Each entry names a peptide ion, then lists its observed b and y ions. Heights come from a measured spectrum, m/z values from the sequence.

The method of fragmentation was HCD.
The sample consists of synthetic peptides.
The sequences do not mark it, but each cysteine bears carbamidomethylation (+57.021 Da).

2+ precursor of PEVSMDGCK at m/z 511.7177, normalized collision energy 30
147.1128	61	y1
227.1026	100	b2
307.1435	14	y2
326.1711	16	b3
364.1649	32	y3
479.1919	30	y4
610.2324	18	y5
697.2643	59	y6
796.3328	79	y7
925.3754	44	y8

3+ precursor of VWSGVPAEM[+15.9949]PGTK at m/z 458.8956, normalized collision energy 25
147.1128	20	y1
275.1387	10	y5(2+)
286.1550	75	b2
373.1870	9	b3
402.2347	29	y4
423.7049	48	y8(2+)
430.2085	42	b4
529.2769	100	b5
697.3668	14	b7
826.4094	16	b8
846.4026	33	y8

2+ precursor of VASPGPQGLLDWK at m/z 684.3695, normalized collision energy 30
147.1128	5	y1
171.1128	15	b2
258.1448	9	b3
333.1921	30	y2
355.1976	1	b4
412.2191	1	b5
448.2191	4	y3
478.7636	15	y8(2+)
507.2744	7	y9(2+)
555.8007	100	y10(2+)
561.3031	4	y4
599.3168	38	y11(2+)
637.3304	1	b7
674.3872	2	y5
731.4086	9	y6
807.4359	1	b9
859.4672	2	y7
920.5200	1	b10
956.5200	11	y8
1013.5414	13	y9
1035.5470	1	b11
1110.5942	20	y10
1197.6262	5	y11
1268.6633	1	y12

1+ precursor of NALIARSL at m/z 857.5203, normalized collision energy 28
186.0873	10	b2
299.1714	100	b3
375.2350	10	y3
412.2554	42	b4
446.2722	15	y4
483.2926	21	b5
559.3562	10	y5
639.3937	89	b6
726.4257	39	b7